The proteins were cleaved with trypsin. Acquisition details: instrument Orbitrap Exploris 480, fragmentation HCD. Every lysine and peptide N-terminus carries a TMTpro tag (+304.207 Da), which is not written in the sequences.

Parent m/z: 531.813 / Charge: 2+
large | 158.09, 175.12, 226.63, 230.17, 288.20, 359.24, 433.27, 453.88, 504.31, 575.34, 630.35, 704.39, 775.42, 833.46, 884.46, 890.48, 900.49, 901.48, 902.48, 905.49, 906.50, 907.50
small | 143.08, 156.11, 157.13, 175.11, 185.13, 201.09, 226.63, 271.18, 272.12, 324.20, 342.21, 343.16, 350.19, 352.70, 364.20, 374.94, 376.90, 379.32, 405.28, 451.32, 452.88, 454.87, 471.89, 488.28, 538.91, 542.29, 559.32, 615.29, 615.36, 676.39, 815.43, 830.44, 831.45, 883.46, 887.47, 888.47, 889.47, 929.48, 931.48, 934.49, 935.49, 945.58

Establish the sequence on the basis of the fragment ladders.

Precursor: m/z 531.813; charge: 2+; neutral mass: 1061.611 Da.

y series read C-terminus first; origin at water plus a proton (19.018):
y1 175.12: +156.10 = R
y2 288.20: +113.08 = L/I
y3 359.24: +71.04 = A
y4 488.28: +129.04 = E
y5 559.32: +71.04 = A
y6 630.35: +71.03 = A
Taking the last y ion from MH+ leaves 432.27 = Q with the terminal +304.21

b ladder from the N-terminus, baseline proton = 1.007:
b1 433.27: +432.26 = Q with the terminal +304.21
b2 504.31: +71.04 = A
b3 575.34: +71.03 = A
b4 704.39: +129.05 = E
b5 775.42: +71.03 = A
Interval from the last b ion to the full peptide (MH+ less H2O): 269.19 = possibly L/I + R (order not shown)

The matched sequence, QAAEAIR, has a theoretical mass of 1061.615 Da. The ladders do not distinguish L from I.

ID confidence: confident, 99%
Ions assigned: 175.12 [y1]; 288.20 [y2]; 359.24 [y3]; 488.28 [y4]; 559.32 [y5]; 630.35 [y6]; 433.27 [b1]; 504.31 [b2]; 575.34 [b3]; 704.39 [b4]; 775.42 [b5]; 158.09 [y1-NH3]; 271.18 [y2-NH3]; 342.21 [y3-NH3]; 542.29 [y5-NH3]; 405.28 [a1]; 676.39 [a4]; 272.12 [internal AAE]; 343.16 [internal AAEA]